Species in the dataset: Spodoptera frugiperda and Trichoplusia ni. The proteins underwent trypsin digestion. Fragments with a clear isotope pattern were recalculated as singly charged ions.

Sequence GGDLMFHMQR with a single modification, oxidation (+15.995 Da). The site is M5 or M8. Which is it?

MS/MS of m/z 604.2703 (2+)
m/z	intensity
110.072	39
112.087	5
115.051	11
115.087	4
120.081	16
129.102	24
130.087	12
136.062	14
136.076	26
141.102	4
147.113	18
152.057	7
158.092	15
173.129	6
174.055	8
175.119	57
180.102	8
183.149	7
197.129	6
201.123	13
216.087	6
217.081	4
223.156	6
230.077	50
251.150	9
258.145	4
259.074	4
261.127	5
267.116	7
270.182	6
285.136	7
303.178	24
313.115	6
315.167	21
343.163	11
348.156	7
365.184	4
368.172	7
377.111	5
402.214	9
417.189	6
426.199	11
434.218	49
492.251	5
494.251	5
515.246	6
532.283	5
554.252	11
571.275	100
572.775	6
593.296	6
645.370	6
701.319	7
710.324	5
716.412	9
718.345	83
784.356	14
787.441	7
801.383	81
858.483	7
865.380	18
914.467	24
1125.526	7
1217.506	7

The modification lies on M5, hence GGDLM[+15.9949]FHMQR. Agreement with y3 at 434.218, y4 at 571.275 and y5 at 718.345 is found for M5 but not for M8.

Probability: 0.99
Marked peaks: 110.072 is imm(H); 112.087 is imm(R-NH3); 115.051 is b2; 120.081 is imm(F); 158.092 is y1-NH3; 175.119 is y1; 230.077 is b3; 261.127 is internal LM[+15.9949]; 285.136 is internal FH; 303.178 is y2; 315.167 is a4; 343.163 is b4; 417.189 is y3-NH3; 426.199 is b5-CH4SO; 434.218 is y3; 554.252 is y4-NH3; 571.275 is y4; 701.319 is y5-NH3; 710.324 is b7-CH4SO; 718.345 is y5; 801.383 is y6-CH4SO; 865.380 is y6; 914.467 is y7-CH4SO